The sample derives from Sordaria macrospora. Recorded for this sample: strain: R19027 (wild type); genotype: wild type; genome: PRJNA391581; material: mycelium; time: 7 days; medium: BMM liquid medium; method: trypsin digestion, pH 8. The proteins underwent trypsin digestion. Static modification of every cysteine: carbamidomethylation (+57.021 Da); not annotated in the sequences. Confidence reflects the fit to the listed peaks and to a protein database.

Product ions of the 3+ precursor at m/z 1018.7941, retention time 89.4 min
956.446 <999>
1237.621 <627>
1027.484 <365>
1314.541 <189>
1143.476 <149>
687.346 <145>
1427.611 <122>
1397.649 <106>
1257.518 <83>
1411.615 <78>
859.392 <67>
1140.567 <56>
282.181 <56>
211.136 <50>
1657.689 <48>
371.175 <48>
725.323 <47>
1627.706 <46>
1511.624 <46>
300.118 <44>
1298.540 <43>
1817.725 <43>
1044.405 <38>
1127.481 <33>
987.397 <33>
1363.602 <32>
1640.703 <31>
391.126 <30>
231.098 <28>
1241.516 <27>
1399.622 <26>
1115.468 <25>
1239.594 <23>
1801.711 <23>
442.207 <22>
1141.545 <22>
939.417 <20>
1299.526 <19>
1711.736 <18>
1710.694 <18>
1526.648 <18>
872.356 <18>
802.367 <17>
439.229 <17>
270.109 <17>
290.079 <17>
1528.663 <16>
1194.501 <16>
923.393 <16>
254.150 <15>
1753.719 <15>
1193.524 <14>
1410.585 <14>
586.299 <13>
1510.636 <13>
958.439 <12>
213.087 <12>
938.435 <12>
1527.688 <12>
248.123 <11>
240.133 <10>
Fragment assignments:
mz,ion
439.229,y3+ +TYR
586.299,y4+ +F
687.346,y5+ +T
802.367,y6+ +D
859.392,y7+ +G
956.446,y8+ +P
1027.484,y9+ +A
1140.567,y10+ +I
1237.621,y11+ +P
1397.649,y12+ +C
725.323,b6+
872.356,b7+ +M[Oxidation]
1044.405,b9+ +DG
1143.476,b10+ +V
1257.518,b11+ +N
1314.541,b12+ +G
1427.611,b13+ +I
1528.663,b14+ +T
938.435,y8-H2O+
939.417,y8-NH3+
923.393,b8-CH4SO+
1193.524,b11-CH4SO+
1410.585,b13-NH3+
1399.622,a13+
1527.688,parent++
213.087,int TE-H2O
231.098,int TE
270.109,int PGD
282.181,int PIA
290.079,int EC
371.175,int CPI
391.126,int TEC
Best candidate: [Gln->pyro-Glu]-QLESFHM[Oxidation]DGVNGITECPIAPGDTFTYR [0.99]
Share of listed intensity explained: 80%; Bonds covered: 18 of 26; Protein match: Multicopper oxidase (SMACR_03042, A0A8S8ZTW7); Residues: 223-249; Species: Sordaria macrospora; Precursor neutral mass: 3053.360 Da; Order taken from the database: Q1-H6, D8-G9, T25-R27